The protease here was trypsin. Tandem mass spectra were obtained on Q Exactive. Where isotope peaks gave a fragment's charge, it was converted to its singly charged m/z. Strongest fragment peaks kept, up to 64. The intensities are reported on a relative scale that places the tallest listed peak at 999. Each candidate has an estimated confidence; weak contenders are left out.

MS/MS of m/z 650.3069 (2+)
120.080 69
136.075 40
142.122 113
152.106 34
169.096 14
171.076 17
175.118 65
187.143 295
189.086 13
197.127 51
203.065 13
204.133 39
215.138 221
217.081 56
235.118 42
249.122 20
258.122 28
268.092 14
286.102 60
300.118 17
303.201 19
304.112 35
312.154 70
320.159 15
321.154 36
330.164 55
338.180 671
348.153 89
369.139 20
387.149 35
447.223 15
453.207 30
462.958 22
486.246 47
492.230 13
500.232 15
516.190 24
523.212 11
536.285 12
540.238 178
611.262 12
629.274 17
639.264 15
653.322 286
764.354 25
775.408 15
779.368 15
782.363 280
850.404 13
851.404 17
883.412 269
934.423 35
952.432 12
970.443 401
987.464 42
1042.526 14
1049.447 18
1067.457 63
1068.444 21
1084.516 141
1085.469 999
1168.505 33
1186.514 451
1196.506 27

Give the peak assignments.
[(136.075, "Imm-Y"), (171.076, "internal-ST-H2O"), (175.118, "y1"), (187.143, "a2"), (189.086, "internal-ST"), (197.127, "b2-H2O"), (203.065, "internal-DS"), (215.138, "b2"), (217.081, "internal-TD"), (286.102, "internal-TDS-H2O"), (304.112, "internal-TDS"), (312.154, "b3-H2O"), (321.154, "y2-NH3"), (330.164, "b3"), (338.180, "y2"), (453.207, "y3"), (500.232, "b5-H2O"), (523.212, "y4-NH3"), (540.238, "y4"), (629.274, "b6-H2O"), (653.322, "y5"), (764.354, "y6-H2O"), (782.363, "y6"), (883.412, "y7"), (952.432, "y8-H2O"), (970.443, "y8"), (1067.457, "y9-H2O"), (1068.444, "y9-NH3"), (1085.469, "y9"), (1168.505, "y10-H2O"), (1186.514, "y10")]

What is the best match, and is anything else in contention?
1. ITDSTELSDYR (almost certain)